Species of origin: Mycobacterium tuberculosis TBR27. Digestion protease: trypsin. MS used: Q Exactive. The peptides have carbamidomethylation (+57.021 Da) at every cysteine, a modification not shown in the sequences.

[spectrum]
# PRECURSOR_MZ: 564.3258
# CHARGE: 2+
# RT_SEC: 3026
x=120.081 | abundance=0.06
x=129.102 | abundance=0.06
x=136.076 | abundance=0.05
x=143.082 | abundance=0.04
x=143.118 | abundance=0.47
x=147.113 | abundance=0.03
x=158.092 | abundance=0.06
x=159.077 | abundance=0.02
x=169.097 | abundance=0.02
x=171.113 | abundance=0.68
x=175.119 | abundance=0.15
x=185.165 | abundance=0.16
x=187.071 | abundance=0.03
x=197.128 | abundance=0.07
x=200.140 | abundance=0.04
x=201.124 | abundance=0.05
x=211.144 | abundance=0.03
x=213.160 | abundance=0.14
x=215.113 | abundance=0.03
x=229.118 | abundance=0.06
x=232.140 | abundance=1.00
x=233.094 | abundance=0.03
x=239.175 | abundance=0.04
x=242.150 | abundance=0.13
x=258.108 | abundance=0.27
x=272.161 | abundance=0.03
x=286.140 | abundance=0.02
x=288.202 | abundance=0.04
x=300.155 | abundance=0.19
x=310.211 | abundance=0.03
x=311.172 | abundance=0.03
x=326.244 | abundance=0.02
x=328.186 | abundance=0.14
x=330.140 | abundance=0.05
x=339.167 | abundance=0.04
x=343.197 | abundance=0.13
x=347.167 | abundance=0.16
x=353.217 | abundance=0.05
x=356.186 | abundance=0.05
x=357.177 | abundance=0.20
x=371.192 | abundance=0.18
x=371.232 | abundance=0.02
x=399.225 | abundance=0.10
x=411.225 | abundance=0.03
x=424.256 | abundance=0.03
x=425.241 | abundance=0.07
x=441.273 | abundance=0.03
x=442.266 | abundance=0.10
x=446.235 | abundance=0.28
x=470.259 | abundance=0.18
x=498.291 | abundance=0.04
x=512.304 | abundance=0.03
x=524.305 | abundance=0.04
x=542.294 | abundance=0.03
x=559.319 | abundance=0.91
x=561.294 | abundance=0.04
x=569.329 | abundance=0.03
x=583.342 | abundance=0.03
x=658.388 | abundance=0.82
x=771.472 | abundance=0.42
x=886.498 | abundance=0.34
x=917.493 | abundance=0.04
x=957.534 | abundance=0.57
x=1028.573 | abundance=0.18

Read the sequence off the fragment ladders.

For the precursor at m/z 564.3258 in charge state 2+, the neutral mass is 1126.637 Da.

Reading the y ions from the C-terminus, with water plus a proton (19.018) as the start:
y1 175.119: +156.101 = R
y2 232.140: +57.021 = G
y3 347.167: +115.027 = D
y4 446.235: +99.068 = V
y5 559.319: +113.084 = L/I
y6 658.388: +99.069 = V
y7 771.472: +113.084 = L/I
y8 886.498: +115.026 = D
y9 957.534: +71.036 = A
y10 1028.573: +71.039 = A
What remains between the final y ion and the whole peptide (MH+)? 99.07 = V

b series | from N-terminus | start H+ (1.007):
b2 171.113: +170.106 = a gap that fits A + V, or G + L/I (order open)
b3 242.150: +71.037 = A
b4 357.177: +115.027 = D
b5 470.259: +113.082 = L/I
b6 569.329: +99.070 = V

The matched peptide reads VAADLVLVDGR and has a calculated mass of 1126.635 Da. Caveat: nothing in these steps tells L from I.

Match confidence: 0.99
Fragment matches: 143.082 [internal AA], 143.118 [a2], 158.092 [y1-17], 159.077 [internal AD-28], 171.113 [b2], 175.119 [y1], 185.165 [internal LV-28], 187.071 [internal AD], 201.124 [internal DL-28], 213.160 [internal LV], 215.113 [y2-17], 229.118 [internal DL], 232.140 [y2], 242.150 [b3], 258.108 [internal AAD], 300.155 [internal ADL], 326.244 [internal LVL], 328.186 [internal DLV], 330.140 [y3-17], 339.167 [b4-18], 347.167 [y3], 357.177 [b4], 371.192 [internal AADL], 399.225 [internal ADLV], 441.273 [internal DLVL], 442.266 [a5], 446.235 [y4], 470.259 [b5], 542.294 [y5-17], 559.319 [y5], 569.329 [b6], 658.388 [y6], 771.472 [y7], 886.498 [y8], 957.534 [y9], 1028.573 [y10]